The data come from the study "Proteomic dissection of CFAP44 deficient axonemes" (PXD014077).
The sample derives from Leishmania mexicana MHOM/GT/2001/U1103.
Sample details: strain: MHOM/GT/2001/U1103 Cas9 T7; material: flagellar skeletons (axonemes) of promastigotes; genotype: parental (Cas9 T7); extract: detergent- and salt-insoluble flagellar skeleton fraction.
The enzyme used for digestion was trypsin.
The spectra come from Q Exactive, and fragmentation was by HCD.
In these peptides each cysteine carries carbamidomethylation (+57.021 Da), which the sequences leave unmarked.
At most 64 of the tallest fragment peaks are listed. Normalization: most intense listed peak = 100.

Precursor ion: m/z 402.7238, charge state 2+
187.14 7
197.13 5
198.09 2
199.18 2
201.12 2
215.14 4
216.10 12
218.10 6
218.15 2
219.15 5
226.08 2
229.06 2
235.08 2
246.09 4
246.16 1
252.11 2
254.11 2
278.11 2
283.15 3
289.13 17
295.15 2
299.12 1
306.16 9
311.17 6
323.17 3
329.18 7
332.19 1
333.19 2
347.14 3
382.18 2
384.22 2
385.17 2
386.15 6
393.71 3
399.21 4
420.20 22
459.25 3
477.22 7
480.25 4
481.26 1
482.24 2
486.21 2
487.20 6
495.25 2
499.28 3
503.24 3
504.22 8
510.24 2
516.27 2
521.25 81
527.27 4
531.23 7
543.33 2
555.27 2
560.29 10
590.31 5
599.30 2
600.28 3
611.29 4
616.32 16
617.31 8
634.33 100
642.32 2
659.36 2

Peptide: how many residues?
Residues: 7.

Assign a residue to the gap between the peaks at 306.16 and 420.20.
That is a gap of 114.04, so it matches asparagine (N) (residue mass 114.04).

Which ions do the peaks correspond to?
y5+ 634.33; y4+ 521.25; y3+ 420.20; y2-NH3+ 289.13; y5-H2O+ 616.32; int. TN 216.10; y2+ 306.16; y5-NH3+ 617.31; y4-NH3+ 504.22; int. LTN 329.18; int. LT-CO 187.14; int. LTN-H2O 311.17; int. NM-CO 218.10; int. LT-H2O 197.13; int. LT 215.14; int. NM 246.09; y4-H2O+ 503.24; int. TNM 347.14; parent-H2O++ 393.71; int. TN-H2O 198.09

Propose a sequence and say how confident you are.
GILTNMR (0.98)

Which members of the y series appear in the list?
y2, y3, y4 and y5.

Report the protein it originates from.
Asparagine synthetase a (LMXM_26_0830, E9AY61), residues 94 to 100.